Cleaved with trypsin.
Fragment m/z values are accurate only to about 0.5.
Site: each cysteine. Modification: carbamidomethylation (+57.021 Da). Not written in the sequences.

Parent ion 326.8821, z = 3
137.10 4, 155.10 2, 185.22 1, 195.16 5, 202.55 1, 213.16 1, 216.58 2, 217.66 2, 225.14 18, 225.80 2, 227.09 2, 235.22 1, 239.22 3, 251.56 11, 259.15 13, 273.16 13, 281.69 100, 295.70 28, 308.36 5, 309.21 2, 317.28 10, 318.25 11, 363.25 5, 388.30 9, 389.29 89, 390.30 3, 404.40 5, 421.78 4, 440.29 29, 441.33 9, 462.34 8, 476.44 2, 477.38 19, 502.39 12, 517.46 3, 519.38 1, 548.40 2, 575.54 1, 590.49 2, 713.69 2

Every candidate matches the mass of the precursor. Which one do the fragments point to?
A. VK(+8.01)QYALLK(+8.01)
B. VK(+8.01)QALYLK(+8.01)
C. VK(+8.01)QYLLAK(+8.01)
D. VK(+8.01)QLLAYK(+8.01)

D, namely VK(+8.01)QLLAYK(+8.01).

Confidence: 99%
Marked peaks:
* 137.10 = y1-H2O
* 155.10 = y1
* 195.16 = y3++
* 239.22 = b4++
* 251.56 = y4++
* 295.70 = b5++
* 308.36 = y5++
* 318.25 = y2
* 389.29 = y3
* 390.30 = y3 M+1
* 440.29 = y7++
* 477.38 = b4
* 502.39 = y4
* 590.49 = b5